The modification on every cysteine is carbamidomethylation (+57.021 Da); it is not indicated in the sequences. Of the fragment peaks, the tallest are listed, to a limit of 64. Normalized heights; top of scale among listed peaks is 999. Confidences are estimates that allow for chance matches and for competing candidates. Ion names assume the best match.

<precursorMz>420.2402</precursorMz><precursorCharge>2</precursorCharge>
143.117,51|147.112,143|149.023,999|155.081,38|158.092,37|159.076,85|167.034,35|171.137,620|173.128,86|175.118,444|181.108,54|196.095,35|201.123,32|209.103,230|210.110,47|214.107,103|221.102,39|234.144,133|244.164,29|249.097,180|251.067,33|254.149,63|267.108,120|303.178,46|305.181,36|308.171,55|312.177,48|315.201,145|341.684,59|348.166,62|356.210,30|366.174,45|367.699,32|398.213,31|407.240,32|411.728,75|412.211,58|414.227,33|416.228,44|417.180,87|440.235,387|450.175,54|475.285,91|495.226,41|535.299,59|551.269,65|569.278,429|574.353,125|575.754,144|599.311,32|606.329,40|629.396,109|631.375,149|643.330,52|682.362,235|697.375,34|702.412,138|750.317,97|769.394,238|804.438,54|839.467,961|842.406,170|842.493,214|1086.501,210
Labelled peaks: y1+ = 147.112; y2+ = 234.144; y3+ = 305.181; y6+ = 631.375; y7+ = 702.412; b2+ = 209.103; b3+ = 308.171; b4+ = 407.240; b5+ = 535.299; b6+ = 606.329; a2+ = 181.108; prec-NH3++ = 411.728; prec+ = 839.467
Interpretation: HAVVQASK
Chance of being right: 0.90
Alternatives: nothing close
Modified residues: none
Chemical formula: C36H62N12O11
Precursor error: -0.3 ppm
Matched intensity: 24%
Bond coverage: 7 of 7
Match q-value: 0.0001
From protein: Copine-2 (CPNE2, Q96FN4)
Protein's organism: Homo sapiens
Neutral mass: 838.466 Da
Order not fixed by the main ion series: none

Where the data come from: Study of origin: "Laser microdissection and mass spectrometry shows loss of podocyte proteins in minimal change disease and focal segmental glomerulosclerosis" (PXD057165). Sample: Homo sapiens. Recorded for this sample: material: kidney glomeruli (laser-microdissected, FFPE biopsy); clinical group: membranous nephropathy. Cleavage enzyme: trypsin. The instrument used was Q Exactive.